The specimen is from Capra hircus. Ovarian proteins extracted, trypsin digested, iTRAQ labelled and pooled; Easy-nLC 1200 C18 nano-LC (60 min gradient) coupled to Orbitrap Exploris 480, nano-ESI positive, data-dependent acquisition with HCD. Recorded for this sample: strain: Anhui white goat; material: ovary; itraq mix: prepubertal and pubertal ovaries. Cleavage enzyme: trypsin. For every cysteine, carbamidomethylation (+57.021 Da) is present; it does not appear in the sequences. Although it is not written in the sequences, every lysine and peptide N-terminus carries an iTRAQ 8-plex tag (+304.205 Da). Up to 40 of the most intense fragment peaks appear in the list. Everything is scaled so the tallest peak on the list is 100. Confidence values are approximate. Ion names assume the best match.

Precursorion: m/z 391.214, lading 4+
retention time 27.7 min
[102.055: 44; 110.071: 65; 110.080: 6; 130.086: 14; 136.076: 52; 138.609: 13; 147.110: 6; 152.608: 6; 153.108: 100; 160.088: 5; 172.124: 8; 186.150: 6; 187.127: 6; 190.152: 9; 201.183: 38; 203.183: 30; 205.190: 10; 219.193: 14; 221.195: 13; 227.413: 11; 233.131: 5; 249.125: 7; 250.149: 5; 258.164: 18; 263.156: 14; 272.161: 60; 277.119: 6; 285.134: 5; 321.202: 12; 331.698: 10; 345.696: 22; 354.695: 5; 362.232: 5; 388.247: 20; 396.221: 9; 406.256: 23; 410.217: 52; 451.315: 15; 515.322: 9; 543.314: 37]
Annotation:
102.055 → imm E
110.071 → imm H
136.076 → imm Y
263.156 → b2-H2O++
272.161 → b2++
285.134 → internal HF
345.696 → b3++
406.256 → b1
410.217 → b4++
451.315 → y1
515.322 → a2
543.314 → b2
Match: THFEYEK - 95%
Modifications: only the fixed ones; Elemental formula: C58[13C]14H108N16[15N]2O20; Explained intensity: 50%; Bond coverage: 5 of 6; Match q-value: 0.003; Observed mass: 1560.827 Da